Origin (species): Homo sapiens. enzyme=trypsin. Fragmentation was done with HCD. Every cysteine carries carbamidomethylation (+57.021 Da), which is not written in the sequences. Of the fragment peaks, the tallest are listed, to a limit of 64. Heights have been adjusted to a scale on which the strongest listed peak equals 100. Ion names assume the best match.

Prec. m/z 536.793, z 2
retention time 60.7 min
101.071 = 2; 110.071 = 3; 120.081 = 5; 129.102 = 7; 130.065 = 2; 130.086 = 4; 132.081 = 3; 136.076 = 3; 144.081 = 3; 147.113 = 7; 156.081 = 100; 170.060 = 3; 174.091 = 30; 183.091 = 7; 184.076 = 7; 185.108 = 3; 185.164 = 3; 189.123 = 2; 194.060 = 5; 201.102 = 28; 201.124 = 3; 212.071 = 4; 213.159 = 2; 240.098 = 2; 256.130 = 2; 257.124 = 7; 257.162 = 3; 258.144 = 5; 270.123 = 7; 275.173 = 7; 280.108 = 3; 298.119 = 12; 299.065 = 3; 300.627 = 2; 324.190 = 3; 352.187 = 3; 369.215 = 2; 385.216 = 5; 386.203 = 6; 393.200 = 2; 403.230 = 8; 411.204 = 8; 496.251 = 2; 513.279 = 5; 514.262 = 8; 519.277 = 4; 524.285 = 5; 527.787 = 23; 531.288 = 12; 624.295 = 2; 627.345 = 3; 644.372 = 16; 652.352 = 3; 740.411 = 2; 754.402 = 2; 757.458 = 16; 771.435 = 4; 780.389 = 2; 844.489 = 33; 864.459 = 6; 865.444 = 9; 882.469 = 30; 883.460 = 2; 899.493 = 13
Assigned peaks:
147.11	y(1) +K
275.17	y(2) +Q
403.23	y(3) +Q
531.29	y(4) +Q
644.37	y(5) +L
757.46	y(6) +L
844.49	y(7) +S
129.10	y(1)-H2O
130.09	y(1)-NH3
257.16	y(2)-H2O
258.14	y(2)-NH3
386.20	y(3)-NH3
513.28	y(4)-H2O
514.26	y(4)-NH3
627.35	y(5)-NH3
298.12	b(2)-H2O
411.20	b(3)-H2O
524.29	b(4)-H2O
652.35	b(5)-H2O
201.10	a(1)
527.79	prec-H2O 2+
101.07	Imm-Q
Call: [+42.0106]-WSLLQQQK
Conf.: 0.99
Modified residues: acetylation on the N-terminus; Formula: C49H77N13O14; Matched intensity: 41%; Bond coverage: 7 of 7; Observed mass: 1071.571 Da; Stretches of unproven order: none